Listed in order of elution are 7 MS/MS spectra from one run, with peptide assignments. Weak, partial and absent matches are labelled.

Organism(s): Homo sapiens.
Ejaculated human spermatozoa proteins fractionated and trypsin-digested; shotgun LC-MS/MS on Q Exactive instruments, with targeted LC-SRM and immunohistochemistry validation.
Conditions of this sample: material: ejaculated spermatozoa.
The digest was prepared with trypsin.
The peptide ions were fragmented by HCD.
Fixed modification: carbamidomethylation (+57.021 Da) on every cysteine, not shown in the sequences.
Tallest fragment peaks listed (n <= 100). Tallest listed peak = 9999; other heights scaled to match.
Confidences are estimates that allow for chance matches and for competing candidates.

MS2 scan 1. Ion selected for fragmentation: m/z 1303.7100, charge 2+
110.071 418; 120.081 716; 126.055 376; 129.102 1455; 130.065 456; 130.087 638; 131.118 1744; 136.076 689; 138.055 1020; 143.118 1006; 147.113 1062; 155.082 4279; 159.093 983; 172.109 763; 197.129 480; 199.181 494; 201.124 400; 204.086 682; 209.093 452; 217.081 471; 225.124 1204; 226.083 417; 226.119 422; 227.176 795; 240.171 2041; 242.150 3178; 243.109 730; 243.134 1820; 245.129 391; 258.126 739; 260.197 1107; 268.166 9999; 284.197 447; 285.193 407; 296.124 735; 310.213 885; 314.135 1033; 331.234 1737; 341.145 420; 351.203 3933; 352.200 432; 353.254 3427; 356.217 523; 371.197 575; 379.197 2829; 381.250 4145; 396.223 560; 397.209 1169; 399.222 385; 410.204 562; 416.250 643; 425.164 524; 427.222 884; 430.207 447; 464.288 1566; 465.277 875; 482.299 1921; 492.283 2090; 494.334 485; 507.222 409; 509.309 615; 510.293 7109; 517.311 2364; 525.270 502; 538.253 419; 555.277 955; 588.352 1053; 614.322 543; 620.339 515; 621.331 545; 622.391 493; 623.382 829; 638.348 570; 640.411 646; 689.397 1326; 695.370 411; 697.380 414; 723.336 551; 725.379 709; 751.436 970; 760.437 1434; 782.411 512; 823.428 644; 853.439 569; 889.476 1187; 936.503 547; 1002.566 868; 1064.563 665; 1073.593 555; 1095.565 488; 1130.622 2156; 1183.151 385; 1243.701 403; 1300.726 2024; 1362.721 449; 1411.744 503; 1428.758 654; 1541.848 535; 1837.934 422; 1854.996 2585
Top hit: LQPGLLEPSELQGLGALEATAWALK selected as M+1 - 90%
Chemical formula: C119H193N29O36; Explained intensity: 54%; Bonds covered: 19 of 24; Species: Homo sapiens; Precursor neutral mass: 2605.405 Da (M+1 peak); Order not shown by the fragments: L1-Q2, P3-G4, P8-E10, L11-Q12
What each peak is:
* 129.102 = y1-H2O
* 130.087 = y1-NH3
* 147.113 = y1
* 159.093 = immonium W
* 225.124 = b2-NH3
* 242.150 = b2
* 260.197 = y2
* 268.166 = internal PGL
* 284.197 = internal GLL
* 296.124 = internal EPS-H2O
* 314.135 = internal EPS
* 331.234 = y3
* 356.217 = internal LLE
* 379.197 = b4-NH3
* 381.250 = internal PGLL
* 396.223 = b4
* 430.207 = internal ATAW
* 492.283 = b5-NH3
* 509.309 = b5
* 510.293 = internal PGLLE
* 517.311 = y4
* 555.277 = internal PSELQ
* 588.352 = y5
* 622.391 = b6
* 689.397 = y6
* 751.436 = b7
* 760.437 = y7
* 889.476 = y8
* 1002.566 = y9
* 1064.563 = b10
* 1073.593 = y10
* 1130.622 = y11
* 1243.701 = y12
* 1300.726 = y13
* 1362.721 = b13
* 1411.744 = y14-NH3
* 1854.996 = y18

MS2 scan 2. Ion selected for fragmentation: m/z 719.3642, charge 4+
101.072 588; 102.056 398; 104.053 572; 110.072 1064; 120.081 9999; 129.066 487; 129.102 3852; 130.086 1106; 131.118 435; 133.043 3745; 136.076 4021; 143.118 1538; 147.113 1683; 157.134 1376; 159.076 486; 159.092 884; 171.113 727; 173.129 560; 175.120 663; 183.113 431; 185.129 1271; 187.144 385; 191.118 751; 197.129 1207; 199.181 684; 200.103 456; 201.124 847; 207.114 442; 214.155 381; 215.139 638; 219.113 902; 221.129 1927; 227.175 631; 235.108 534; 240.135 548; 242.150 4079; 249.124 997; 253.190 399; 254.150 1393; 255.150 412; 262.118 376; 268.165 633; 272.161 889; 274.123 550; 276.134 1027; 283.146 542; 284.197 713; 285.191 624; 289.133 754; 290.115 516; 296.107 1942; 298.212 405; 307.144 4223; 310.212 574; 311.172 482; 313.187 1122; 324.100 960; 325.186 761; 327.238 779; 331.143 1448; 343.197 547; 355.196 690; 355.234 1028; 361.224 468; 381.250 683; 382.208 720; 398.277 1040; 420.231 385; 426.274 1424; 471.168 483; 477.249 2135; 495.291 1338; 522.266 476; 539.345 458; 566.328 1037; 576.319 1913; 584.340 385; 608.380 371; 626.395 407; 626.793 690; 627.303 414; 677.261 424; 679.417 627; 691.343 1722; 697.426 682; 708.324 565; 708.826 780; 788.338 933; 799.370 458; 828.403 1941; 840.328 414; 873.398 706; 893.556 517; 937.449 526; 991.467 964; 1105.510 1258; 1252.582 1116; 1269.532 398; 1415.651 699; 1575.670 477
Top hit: AGLLALSALTFAGLCYFNYHDVGICK - 99%
Chemical formula: C132H200N32O36S2; Explained intensity: 81%; Bonds covered: 18 of 25; Species: Homo sapiens; Precursor neutral mass: 2873.428 Da; Order not shown by the fragments: A1-G2, L6-A8, L9-A12, G13-L14
What each peak is:
* 101.072 = a2
* 110.072 = immonium H
* 120.081 = immonium F
* 129.066 = b2
* 129.102 = y1-H2O
* 130.086 = y1-NH3
* 133.043 = immonium C(cam)
* 136.076 = immonium Y
* 143.118 = internal GL-CO
* 147.113 = y1
* 157.134 = internal LA-CO
* 159.076 = internal SA
* 171.113 = internal GL
* 173.129 = internal LS-CO
* 183.113 = internal LS-H2O
* 185.129 = internal LA
* 187.144 = internal LT-CO
* 191.118 = internal FA-CO
* 197.129 = internal LT-H2O
* 199.181 = internal LL-CO
* 201.124 = internal LS
* 214.155 = a3
* 215.139 = internal LT
* 219.113 = internal FA
* 221.129 = internal TF-CO
* 227.175 = internal LL
* 242.150 = b3
* 249.124 = internal TF
* 254.150 = internal ALS-H2O
* 262.118 = internal FN
* 272.161 = internal ALS
* 274.123 = internal LC
* 276.134 = internal FAG
* 284.197 = internal GLL
* 289.133 = y2-H2O
* 290.115 = y2-NH3
* 296.107 = internal CY-CO
* 298.212 = internal LLA
* 307.144 = y2
* 324.100 = internal CY
* 327.238 = a4
* 331.143 = internal GLC
* 343.197 = internal ALSA
* 355.234 = b4
* 398.277 = a5
* 420.231 = y3
* 426.274 = b5
* 471.168 = internal CYF
* 477.249 = y4
* 576.319 = y5
* 608.380 = b7-H2O
* 626.793 = y10^2+
* 679.417 = b8-H2O
* 691.343 = y6
* 697.426 = b8
* 708.324 = y11^2+
* 708.826 = y11^2+ M+1
* 788.338 = y12^2+
* 828.403 = y7
* 873.398 = y14^2+
* 991.467 = y8
* 1105.510 = y9
* 1252.582 = y10
* 1415.651 = y11
* 1575.670 = y12

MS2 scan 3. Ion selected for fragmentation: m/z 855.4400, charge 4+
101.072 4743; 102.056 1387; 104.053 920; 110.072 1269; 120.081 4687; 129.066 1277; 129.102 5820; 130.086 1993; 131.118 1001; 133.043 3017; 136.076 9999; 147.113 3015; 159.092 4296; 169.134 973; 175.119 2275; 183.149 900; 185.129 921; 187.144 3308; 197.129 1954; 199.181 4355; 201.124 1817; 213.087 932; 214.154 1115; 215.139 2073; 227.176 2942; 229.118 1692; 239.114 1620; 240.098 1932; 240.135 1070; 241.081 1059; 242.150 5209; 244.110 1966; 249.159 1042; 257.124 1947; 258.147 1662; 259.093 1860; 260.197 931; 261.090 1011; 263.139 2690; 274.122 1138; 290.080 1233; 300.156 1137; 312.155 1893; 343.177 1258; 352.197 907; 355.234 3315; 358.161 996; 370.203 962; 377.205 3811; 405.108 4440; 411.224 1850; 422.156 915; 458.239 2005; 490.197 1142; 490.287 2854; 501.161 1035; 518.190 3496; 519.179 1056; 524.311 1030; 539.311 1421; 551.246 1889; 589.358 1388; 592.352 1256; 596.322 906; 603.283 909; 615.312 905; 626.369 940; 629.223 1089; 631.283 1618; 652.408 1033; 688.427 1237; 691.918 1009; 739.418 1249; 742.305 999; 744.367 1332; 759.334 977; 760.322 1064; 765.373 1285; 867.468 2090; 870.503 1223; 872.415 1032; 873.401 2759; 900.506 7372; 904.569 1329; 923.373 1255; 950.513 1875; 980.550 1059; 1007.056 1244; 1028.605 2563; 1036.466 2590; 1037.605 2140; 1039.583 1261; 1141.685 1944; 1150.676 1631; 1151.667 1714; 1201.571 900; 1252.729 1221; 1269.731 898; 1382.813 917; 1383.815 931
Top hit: ILQMEEEYIQ(+0.98)QLCEDIIQLKPDVVITEK - 45% / ILQMEEEYIQQ(+0.98)LCEDIIQLKPDVVITEK - 40% / ILQMEEEYIQQLCEDIIQLKPDVVITEK selected as M+1 - 10%
Species: Homo sapiens; Precursor neutral mass: 3417.731 Da
What each peak is (first sequence):
* 101.072 = immonium Q
* 102.056 = immonium E
* 104.053 = immonium M
* 129.102 = y1-H2O
* 130.086 = y1-NH3
* 133.043 = immonium C(cam)
* 136.076 = immonium Y
* 147.113 = y1
* 199.181 = a2
* 227.176 = b2
* 258.147 = y2-H2O
* 312.155 = internal PDV
* 355.234 = b3
* 358.161 = internal EDI
* 377.205 = y3
* 405.108 = internal CED
* 411.224 = internal PDVV
* 422.156 = internal EEY
* 490.287 = y4
* 518.190 = internal QMEE
* 519.179 = internal MEEE
* 524.311 = internal PDVVI
* 589.358 = y5
* 615.312 = b5
* 626.369 = y11-H2O^2+
* 688.427 = y6
* 691.918 = y12^2+
* 744.367 = b6
* 870.503 = y15^2+
* 873.401 = b7
* 900.506 = y8
* 950.513 = y16^2+
* 1007.056 = y17^2+
* 1028.605 = y9
* 1036.466 = b8
* 1141.685 = y10
* 1252.729 = y11-NH3
* 1269.731 = y11
* 1382.813 = y12
* 1383.815 = y12 M+1

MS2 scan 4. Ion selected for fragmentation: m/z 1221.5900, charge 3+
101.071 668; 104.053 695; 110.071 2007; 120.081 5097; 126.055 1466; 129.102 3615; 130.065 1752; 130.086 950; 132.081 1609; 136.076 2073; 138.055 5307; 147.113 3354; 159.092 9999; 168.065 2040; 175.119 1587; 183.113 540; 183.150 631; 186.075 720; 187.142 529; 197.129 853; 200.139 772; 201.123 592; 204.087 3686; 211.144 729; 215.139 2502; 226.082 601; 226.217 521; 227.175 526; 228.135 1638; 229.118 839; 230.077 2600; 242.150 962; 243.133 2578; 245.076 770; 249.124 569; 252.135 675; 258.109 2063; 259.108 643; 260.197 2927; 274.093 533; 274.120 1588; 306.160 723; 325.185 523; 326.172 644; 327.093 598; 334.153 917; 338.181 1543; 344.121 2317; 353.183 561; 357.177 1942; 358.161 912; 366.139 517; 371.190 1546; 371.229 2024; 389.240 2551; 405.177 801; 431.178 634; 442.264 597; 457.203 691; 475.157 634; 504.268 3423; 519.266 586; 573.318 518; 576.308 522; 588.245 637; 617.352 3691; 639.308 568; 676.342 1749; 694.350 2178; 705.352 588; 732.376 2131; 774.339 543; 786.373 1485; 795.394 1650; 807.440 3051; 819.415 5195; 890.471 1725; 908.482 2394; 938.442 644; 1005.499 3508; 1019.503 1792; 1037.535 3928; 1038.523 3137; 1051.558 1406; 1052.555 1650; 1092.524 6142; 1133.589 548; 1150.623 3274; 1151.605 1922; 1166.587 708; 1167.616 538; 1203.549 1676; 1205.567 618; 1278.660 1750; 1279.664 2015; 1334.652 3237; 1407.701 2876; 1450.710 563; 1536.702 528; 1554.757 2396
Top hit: IENISHLTELQEFWMNDNLLESWSDLDELK selected as M+1 - 85%
Chemical formula: C163H245N39O55S; Explained intensity: 70%; Bonds covered: 20 of 29; Species: Homo sapiens; Precursor neutral mass: 3661.748 Da (M+1 peak); Order not shown by the fragments: I1-E2, I4-H6, W14-L19, L20-E21
What each peak is:
* 101.071 = immonium Q
* 104.053 = immonium M
* 110.071 = immonium H
* 120.081 = immonium F
* 129.102 = y1-H2O
* 130.086 = y1-NH3
* 147.113 = y1
* 159.092 = immonium W
* 183.113 = internal IS-H2O
* 200.139 = internal NI-CO
* 201.123 = internal IS
* 215.139 = a2
* 227.175 = internal LL
* 228.135 = internal NI
* 229.118 = internal DL
* 230.077 = internal ND
* 242.150 = internal LQ
* 243.133 = b2
* 245.076 = internal DE
* 258.109 = internal QE
* 260.197 = y2
* 274.120 = internal SW
* 338.181 = internal ISH
* 344.121 = internal NDN
* 357.177 = b3
* 358.161 = internal LDE
* 371.229 = y3-H2O
* 389.240 = y3
* 405.177 = internal QEF
* 431.178 = internal SDLD
* 457.203 = internal NDNL
* 504.268 = y4
* 519.266 = b9^2+
* 617.352 = y5
* 676.342 = b6-H2O
* 694.350 = b6
* 732.376 = y6
* 807.440 = b7
* 819.415 = y7
* 890.471 = b8-H2O
* 908.482 = b8
* 1005.499 = y8
* 1019.503 = b9-H2O
* 1037.535 = b9
* 1092.524 = y9
* 1133.589 = b10-NH3
* 1150.623 = b10
* 1203.549 = y10-H2O
* 1278.660 = b11
* 1279.664 = b11 M+1
* 1334.652 = y11
* 1407.701 = b12
* 1554.757 = b13

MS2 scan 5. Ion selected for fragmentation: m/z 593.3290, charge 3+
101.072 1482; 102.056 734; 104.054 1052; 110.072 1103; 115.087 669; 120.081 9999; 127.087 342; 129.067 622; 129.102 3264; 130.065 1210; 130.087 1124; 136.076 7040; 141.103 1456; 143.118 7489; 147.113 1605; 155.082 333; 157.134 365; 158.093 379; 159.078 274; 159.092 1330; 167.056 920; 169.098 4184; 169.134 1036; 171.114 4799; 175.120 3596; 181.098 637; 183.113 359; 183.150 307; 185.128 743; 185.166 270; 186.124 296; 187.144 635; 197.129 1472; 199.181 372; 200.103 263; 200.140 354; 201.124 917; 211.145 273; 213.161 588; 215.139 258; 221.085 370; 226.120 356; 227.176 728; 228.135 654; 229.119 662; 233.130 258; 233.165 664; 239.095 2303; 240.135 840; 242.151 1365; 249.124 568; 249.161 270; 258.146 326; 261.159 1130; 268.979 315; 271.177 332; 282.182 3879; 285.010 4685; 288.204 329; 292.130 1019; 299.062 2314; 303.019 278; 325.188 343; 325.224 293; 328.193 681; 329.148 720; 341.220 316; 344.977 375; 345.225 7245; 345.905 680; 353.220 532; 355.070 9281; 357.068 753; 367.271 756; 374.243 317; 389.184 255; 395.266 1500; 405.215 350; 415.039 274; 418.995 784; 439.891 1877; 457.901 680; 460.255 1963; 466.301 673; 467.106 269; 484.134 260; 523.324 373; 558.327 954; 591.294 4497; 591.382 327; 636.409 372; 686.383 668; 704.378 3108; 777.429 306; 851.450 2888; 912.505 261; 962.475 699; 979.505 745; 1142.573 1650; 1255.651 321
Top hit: GLAPALLYQFLMN(+0.98)GIR - 99%
Chemical formula: C83H132N20O21S; Explained intensity: 59%; Bonds covered: 12 of 15; Species: Homo sapiens; Precursor neutral mass: 1776.965 Da; Order not shown by the fragments: G1-L2, P4-L6
What each peak is:
* 101.072 = immonium Q
* 104.054 = immonium M
* 120.081 = immonium F
* 136.076 = immonium Y
* 141.103 = internal AP-CO
* 143.118 = a2
* 157.134 = internal LA-CO
* 158.093 = y1-NH3
* 169.098 = internal AP
* 171.114 = b2
* 175.120 = y1
* 185.128 = internal LA
* 199.181 = internal LL-CO
* 227.176 = internal LL
* 233.165 = internal FL-CO
* 240.135 = internal APA
* 242.151 = b3
* 261.159 = internal FL
* 271.177 = y2-NH3
* 282.182 = internal LAP
* 288.204 = y2
* 292.130 = internal YQ
* 345.225 = y3
* 353.220 = internal LAPA
* 395.266 = internal PALL
* 405.215 = internal LYQ
* 460.255 = y4
* 523.324 = b6
* 558.327 = internal PALLY
* 591.294 = y5
* 636.409 = b7
* 704.378 = y6
* 851.450 = y7
* 962.475 = y8-NH3
* 979.505 = y8
* 1142.573 = y9
* 1255.651 = y10

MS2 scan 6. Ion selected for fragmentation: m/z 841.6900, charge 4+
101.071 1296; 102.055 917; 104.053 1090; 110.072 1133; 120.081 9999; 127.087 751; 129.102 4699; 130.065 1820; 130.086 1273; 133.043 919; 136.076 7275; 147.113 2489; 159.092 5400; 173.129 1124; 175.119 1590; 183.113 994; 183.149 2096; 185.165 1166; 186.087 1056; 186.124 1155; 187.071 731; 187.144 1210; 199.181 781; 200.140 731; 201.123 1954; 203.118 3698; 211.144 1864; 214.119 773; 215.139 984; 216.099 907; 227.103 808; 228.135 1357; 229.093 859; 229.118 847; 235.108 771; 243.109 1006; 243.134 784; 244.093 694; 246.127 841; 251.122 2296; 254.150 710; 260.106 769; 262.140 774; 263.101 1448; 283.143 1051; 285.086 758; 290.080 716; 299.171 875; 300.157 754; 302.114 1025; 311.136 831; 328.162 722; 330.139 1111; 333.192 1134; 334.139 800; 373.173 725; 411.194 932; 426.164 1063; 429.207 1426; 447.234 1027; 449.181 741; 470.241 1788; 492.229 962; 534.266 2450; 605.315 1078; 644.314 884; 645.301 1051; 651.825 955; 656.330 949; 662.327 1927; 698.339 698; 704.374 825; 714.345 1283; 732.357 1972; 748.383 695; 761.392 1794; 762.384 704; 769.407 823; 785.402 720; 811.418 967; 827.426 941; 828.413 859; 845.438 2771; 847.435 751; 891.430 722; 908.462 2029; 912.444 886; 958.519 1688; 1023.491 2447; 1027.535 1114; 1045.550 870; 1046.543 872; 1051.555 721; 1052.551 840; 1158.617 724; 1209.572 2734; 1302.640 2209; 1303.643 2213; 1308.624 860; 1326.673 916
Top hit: KQDATSTIISITNNVIGQGLVWDFVQSNWK selected as M+1 - 80%
Precursor neutral mass: 3362.731 Da (M+1 peak)
What each peak is:
* 101.071 = immonium Q
* 120.081 = b2-H2O^2+
* 129.102 = y1-H2O
* 130.086 = y1-NH3
* 147.113 = y1
* 159.092 = immonium W
* 243.109 = internal GQG
* 299.171 = internal IGQ
* 328.162 = internal NNV
* 330.139 = internal TNN
* 333.192 = y2
* 429.207 = internal TNNV
* 447.234 = y3
* 449.181 = internal WDF
* 534.266 = y4
* 644.314 = y5-H2O
* 645.301 = y5-NH3
* 662.327 = y5
* 714.345 = b7-H2O
* 732.357 = b7
* 761.392 = y6
* 785.402 = b15-NH3^2+
* 827.426 = b8-H2O
* 828.413 = b8-NH3
* 845.438 = b8
* 891.430 = y7-NH3
* 908.462 = y7
* 958.519 = b9
* 1023.491 = y8
* 1027.535 = b10-H2O
* 1045.550 = b10
* 1158.617 = b11
* 1209.572 = y9
* 1308.624 = y10

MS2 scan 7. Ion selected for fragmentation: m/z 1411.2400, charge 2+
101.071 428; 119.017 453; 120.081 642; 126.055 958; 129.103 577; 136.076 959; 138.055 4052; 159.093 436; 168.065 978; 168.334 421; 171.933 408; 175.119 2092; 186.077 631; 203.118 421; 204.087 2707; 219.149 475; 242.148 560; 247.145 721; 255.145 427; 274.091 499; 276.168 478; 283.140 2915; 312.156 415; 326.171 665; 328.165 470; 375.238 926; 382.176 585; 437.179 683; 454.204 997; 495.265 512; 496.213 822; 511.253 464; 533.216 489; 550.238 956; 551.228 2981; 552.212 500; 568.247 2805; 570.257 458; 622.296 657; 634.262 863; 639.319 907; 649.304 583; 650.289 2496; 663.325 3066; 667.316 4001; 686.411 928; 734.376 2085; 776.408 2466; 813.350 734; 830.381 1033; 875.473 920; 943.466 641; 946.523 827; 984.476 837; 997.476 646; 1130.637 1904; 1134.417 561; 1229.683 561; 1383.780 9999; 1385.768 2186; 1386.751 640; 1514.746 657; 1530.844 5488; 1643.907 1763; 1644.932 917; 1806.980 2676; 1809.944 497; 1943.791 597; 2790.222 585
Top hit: VFTPGQGN(+0.98)NVYIFPGVALAVILCNTR - 40% / VFTPGQGNN(+0.98)VYIFPGVALAVILCNTR - 35% / VFTPGQ(+0.98)GNNVYIFPGVALAVILCNTR - 20%
The doubt is over which residue is modified.
Species: Homo sapiens; Precursor neutral mass: 2820.465 Da
What each peak is (first sequence):
* 101.071 = immonium Q
* 120.081 = immonium F
* 136.076 = immonium Y
* 175.119 = y1
* 219.149 = a2
* 247.145 = b2
* 276.168 = y2
* 283.140 = internal PGQ
* 533.216 = y4-NH3
* 550.238 = y4
* 663.325 = y5
* 776.408 = y6
* 875.473 = y7
* 946.523 = y8
* 997.476 = b10-H2O
* 1130.637 = y10
* 1229.683 = y11
* 1383.780 = y13
* 1530.844 = y14
* 1643.907 = y15
* 1806.980 = y16